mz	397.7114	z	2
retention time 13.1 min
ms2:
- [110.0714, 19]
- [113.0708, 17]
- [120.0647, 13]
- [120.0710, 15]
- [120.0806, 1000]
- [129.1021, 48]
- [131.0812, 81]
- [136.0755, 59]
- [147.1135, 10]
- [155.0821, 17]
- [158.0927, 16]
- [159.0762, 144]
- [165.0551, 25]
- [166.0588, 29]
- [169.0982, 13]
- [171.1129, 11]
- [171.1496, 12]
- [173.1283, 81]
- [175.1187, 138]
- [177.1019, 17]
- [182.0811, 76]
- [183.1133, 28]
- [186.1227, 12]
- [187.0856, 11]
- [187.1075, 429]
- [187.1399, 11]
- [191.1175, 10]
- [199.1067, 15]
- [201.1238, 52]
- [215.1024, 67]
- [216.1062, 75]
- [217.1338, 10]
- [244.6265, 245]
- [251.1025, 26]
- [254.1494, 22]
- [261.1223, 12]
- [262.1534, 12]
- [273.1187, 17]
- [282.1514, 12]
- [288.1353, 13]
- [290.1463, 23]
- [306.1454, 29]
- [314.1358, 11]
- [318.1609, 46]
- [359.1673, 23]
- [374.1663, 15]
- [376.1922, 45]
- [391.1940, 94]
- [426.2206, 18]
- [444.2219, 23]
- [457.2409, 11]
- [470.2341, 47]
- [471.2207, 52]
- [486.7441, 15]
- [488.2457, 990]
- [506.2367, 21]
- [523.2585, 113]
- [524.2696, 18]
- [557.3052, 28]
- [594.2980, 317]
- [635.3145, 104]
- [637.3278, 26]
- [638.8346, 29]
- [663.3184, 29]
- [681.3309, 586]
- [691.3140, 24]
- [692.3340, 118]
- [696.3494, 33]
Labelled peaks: 175.12 = y1 +R, 262.15 = y2 +S, 376.19 = y3 +N, 523.26 = y4 +F, 594.30 = y5 +A, 681.33 = y6 +S, 201.12 = b2 +IS, 158.09 = y1-NH3, 359.17 = y3-NH3, 506.24 = y4-NH3, 663.32 = y6-H2O, 183.11 = b2-H2O, 254.15 = b3-H2O, 173.13 = a2, 120.08 = imm. F
Sequences that fit:
* ISAFNSR - secure
Formula: C34H55N11O11
Theoretical neutral mass: 793.4083 Da
Mass error: -0.0 ppm
Intensity explained: 43%
Backbone bonds with an ion: 6 of 6
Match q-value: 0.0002
Protein: LL-diaminopimelate aminotransferase (Amuc_1185, B2URC5)
Position in protein: 509-515
Taxon: Akkermansia muciniphila
Order taken from the database: none
Apparently also in the isolation window: TGFPTDR, charge 2, m/z 397.20; its peaks: 159.08 = b2, 290.15 = y2, 306.15 = b3, 391.19 = y3, 488.25 = y4, 635.31 = y5, 692.33 = y6

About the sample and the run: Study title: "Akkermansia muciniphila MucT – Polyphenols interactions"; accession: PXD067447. In terms of species, the sample is from Akkermansia muciniphila ATCC BAA-835. The sample: strain: MucT (ATCC BAA-835); material: cells; medium: basal medium; treatment: vehicle control; time: 21 h. For digestion, trypsin was used. Instrument = Orbitrap Exploris 480; fragmentation = HCD.